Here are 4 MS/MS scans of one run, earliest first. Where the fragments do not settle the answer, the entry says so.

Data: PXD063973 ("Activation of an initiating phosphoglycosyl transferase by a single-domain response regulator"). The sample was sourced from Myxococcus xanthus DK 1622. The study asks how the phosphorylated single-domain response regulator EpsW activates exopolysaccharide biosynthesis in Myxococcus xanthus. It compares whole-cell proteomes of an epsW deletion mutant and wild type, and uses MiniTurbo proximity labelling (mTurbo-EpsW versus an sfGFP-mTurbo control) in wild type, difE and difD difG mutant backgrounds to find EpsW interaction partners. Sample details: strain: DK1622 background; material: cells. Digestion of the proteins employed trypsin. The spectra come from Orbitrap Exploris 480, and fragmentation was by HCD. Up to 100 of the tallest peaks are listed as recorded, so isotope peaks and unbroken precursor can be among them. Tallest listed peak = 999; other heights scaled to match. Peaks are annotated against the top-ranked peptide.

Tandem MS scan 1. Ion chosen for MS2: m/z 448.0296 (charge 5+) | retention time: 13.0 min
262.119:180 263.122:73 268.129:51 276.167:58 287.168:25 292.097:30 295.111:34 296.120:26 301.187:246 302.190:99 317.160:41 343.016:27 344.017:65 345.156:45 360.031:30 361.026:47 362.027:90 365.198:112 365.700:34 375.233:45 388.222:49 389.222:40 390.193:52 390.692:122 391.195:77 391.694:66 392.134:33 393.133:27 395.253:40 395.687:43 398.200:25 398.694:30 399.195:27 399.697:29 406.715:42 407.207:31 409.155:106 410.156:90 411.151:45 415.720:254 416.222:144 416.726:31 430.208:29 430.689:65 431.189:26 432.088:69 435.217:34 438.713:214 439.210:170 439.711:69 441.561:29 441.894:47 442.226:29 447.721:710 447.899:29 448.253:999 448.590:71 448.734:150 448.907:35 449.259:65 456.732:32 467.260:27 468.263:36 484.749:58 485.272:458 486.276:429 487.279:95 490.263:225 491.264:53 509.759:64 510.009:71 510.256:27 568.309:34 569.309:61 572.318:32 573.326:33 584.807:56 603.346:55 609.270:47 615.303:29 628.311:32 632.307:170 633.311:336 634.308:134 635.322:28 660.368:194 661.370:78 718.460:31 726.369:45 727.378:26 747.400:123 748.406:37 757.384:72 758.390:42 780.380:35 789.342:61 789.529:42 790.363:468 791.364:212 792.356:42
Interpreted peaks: 390.193 is y3+, 628.311 is y5+, 456.732 is y9++, 398.694 is b7++, 399.195 is b7++ M+1
Peptide candidates:
1. TVTHEEVSKEALGGAVTHN[Deamidated]QK [very low, 30%]
2. another sequence or form [medium, 70%]

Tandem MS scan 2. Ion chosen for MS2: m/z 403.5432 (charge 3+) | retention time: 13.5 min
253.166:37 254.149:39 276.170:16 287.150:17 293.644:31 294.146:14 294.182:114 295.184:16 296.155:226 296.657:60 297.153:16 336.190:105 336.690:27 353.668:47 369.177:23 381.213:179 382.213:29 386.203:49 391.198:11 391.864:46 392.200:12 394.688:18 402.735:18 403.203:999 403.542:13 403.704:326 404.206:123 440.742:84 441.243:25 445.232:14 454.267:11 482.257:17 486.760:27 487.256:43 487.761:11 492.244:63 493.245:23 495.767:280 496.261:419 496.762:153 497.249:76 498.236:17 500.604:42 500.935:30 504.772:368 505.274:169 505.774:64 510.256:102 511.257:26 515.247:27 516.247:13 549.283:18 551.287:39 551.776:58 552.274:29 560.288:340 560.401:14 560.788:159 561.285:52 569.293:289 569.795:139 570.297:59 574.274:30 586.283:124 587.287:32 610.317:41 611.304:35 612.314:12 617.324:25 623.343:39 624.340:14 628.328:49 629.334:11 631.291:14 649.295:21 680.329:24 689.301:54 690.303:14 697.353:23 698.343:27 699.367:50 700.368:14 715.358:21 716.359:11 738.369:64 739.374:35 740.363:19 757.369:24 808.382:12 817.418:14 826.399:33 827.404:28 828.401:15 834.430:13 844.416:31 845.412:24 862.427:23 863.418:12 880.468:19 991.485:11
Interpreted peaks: 294.182 is y2+, 381.213 is y3+, 510.256 is y4+, 623.343 is y5+, 738.369 is y6+, 440.742 is y7++, 504.772 is y8++, 569.293 is y9++, 586.283 is b5+, 293.644 is b5++, 699.367 is b6+, 276.170 is y2-H2O+, 492.244 is y4-H2O+, 495.767 is y8-H2O++, 496.261 is y8-NH3++, 560.288 is y9-H2O++, 403.542 is parent+++, 386.203 is internal-QK[Methyl]D, 515.247 is internal-EQK[Methyl]D, 294.146 is b5++ M+1, 295.184 is y2+ M+1, 382.213 is y3+ M+1, 441.243 is y7++ M+1, 493.245 is y4-H2O+ M+1, 496.762 is y8-NH3++ M+1, 505.274 is y8++ M+1, 505.774 is y8++ M+2, 511.257 is y4+ M+1, 516.247 is internal-EQK[Methyl]D M+1, 560.788 is y9-H2O++ M+1, 561.285 is y9-H2O++ M+2, 569.795 is y9++ M+1, 570.297 is y9++ M+2, 587.287 is b5+ M+1, 700.368 is b6+ M+1, 739.374 is y6+ M+1
Peptide candidates:
1. AEQK[Methyl]DLESFK [fairly high, 90%]
Formula: C53H85N13O19; Precursor mass error: -0.6 ppm

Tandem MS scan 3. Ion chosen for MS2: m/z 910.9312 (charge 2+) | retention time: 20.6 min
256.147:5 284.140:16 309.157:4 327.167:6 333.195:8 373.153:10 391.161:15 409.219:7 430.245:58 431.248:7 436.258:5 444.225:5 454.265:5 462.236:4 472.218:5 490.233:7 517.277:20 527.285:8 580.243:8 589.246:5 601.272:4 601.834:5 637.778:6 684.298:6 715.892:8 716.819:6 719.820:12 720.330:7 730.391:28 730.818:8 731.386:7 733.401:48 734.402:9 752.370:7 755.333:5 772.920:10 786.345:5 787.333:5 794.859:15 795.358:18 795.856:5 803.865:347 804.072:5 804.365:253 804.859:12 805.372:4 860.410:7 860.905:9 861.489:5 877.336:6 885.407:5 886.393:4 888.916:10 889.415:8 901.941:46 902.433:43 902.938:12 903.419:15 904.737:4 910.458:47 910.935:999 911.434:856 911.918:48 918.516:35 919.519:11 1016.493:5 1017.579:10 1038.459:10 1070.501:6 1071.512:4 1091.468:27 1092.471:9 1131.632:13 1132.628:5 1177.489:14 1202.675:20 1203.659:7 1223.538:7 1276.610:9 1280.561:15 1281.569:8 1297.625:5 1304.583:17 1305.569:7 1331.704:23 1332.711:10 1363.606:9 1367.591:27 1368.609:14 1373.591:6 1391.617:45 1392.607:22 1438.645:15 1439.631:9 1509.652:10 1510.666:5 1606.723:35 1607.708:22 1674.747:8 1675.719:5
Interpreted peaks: 527.285 is y5+, 1070.501 is y10+, 1297.625 is y12+, 1391.617 is b13+, 1674.747 is b16+, 462.236 is y9-H2O++, 1373.591 is b13-H2O+, 1071.512 is y10+ M+1
Peptide candidates:
1. MSYAANLENATQPDAPK [low, 50%]
2. another sequence or form [low, 50%]

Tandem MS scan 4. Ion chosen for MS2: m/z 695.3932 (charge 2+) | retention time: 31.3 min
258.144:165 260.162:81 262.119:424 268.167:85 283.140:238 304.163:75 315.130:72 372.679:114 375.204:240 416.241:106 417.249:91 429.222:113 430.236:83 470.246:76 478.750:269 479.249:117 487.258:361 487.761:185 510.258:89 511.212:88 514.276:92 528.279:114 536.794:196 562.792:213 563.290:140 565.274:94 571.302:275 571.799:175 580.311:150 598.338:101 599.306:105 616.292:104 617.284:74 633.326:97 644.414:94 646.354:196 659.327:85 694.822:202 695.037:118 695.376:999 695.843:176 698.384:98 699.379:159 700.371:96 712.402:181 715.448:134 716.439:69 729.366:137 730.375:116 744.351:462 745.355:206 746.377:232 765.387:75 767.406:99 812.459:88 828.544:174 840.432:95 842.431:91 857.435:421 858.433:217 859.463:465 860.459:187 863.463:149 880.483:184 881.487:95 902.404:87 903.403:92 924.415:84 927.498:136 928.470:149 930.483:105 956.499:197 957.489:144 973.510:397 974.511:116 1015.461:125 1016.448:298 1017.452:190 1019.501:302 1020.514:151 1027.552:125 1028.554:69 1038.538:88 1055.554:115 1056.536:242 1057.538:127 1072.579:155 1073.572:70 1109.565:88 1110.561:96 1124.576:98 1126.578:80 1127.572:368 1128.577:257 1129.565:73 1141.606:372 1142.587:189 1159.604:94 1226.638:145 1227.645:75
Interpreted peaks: 262.119 is b2+, 375.204 is b3+, 746.377 is b6+, 859.463 is b7+, 430.236 is b7++, 973.510 is b8+, 487.258 is b8++, 1072.579 is b9+, 536.794 is b9++, 1159.604 is b10+, 580.311 is b10++, 729.366 is b6-NH3+, 842.431 is b7-NH3+, 956.499 is b8-NH3+, 478.750 is b8-NH3++, 1055.554 is b9-NH3+, 528.279 is b9-NH3++, 1141.606 is b10-H2O+, 1142.587 is b10-NH3+, 571.302 is b10-H2O++, 479.249 is b8-NH3++ M+1, 487.761 is b8++ M+1, 571.799 is b10-H2O++ M+1, 730.375 is b6-NH3+ M+1, 860.459 is b7+ M+1, 974.511 is b8+ M+1
Peptide candidates:
1. NFLKENINVSVL [fairly high, 95%]
Formula: C63H104N16O19; Precursor mass error: +3.9 ppm; Cleavage: one end was not made by the enzyme